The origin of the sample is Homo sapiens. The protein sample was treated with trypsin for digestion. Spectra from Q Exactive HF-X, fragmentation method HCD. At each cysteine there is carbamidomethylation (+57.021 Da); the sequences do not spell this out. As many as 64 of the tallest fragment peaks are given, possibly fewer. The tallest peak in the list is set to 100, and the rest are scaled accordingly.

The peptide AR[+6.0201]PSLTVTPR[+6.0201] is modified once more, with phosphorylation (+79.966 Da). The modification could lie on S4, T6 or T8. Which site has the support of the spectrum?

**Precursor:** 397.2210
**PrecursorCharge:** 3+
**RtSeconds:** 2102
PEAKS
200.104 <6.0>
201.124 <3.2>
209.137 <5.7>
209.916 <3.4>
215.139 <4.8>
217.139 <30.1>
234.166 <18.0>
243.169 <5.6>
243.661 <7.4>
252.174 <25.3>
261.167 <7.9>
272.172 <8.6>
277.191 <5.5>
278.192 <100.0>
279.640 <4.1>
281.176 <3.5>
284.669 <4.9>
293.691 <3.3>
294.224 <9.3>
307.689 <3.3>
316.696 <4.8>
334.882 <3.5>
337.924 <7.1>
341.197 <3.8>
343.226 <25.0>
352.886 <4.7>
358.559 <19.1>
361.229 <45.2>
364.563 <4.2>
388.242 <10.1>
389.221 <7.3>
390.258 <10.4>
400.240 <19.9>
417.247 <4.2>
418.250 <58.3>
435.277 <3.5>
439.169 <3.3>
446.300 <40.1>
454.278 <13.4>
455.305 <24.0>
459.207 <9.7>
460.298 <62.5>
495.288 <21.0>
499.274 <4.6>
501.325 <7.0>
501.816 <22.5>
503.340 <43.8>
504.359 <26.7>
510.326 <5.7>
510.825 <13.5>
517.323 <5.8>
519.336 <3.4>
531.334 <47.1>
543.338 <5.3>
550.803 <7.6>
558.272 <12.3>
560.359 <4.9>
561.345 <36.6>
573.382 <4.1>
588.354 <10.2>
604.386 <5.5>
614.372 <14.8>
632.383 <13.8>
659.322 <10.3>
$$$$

The answer is T8, corresponding to AR[+6.0201]PSLTVT[+79.9663]PR[+6.0201]. A fit to y(3) at 459.207, y(4) at 558.272 and b(6) at 632.383 is obtained with T8 and not with T6. When tested against b(4) at 418.250, b(5) at 531.334 and b(6) at 632.383, the placement at T8 holds and the placement at S4 does not.

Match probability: 99%
Matched peaks: 201.124 internal SL | 215.139 internal LT | 217.139 b(2)-NH3 | 234.166 b(2) | 261.167 y(2)-NH3 | 278.192 y(2) | 279.640 y(4)^2 | 281.176 y(5)-H3PO4^2 | 307.689 b(6)-H2O^2 | 316.696 b(6)^2 | 361.229 y(3)-H3PO4 | 364.563 p-H3PO4^3 | 390.258 a(4) | 400.240 b(4)-H2O | 418.250 b(4) | 459.207 y(3) | 460.298 y(4)-H3PO4 | 503.340 a(5) | 510.825 y(9)-H3PO4^2 | 531.334 b(5) | 550.803 y(9)-H2O^2 | 558.272 y(4) | 561.345 y(5)-H3PO4 | 604.386 a(6) | 614.372 b(6)-H2O | 632.383 b(6) | 659.322 y(5)